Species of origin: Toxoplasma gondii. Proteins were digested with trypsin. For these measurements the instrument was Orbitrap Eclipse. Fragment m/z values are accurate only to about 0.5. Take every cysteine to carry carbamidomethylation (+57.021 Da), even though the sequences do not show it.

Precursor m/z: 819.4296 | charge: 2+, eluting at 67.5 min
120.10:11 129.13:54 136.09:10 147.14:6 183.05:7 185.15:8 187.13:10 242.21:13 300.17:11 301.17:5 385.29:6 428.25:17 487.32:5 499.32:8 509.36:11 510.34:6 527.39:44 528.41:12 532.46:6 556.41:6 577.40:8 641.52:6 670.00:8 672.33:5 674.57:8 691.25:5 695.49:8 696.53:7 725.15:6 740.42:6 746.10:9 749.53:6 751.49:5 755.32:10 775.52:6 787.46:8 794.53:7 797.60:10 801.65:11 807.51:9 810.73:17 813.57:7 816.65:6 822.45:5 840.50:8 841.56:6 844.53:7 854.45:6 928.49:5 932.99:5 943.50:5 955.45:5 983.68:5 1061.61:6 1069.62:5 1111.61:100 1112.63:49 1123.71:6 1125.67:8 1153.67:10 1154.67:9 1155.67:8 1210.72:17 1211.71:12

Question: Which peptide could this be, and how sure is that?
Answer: DALKVPSSPSSFFQK
Est. probability: 99%
Competing matches: none

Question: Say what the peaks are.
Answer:
1111.61	y10
129.13	y1-H2O
1112.63	y10 isotope
527.39	b5
428.25	b4
810.73	precursor-H2O^2
1210.72	y11
1211.71	y11 isotope
528.41	b5 isotope
300.17	b3
120.10	Imm-F
509.36	b5-H2O
187.13	b2
840.50	y7
670.00	y12^2
556.41	y10^2
147.14	y1
822.45	y7-H2O
1069.62	b11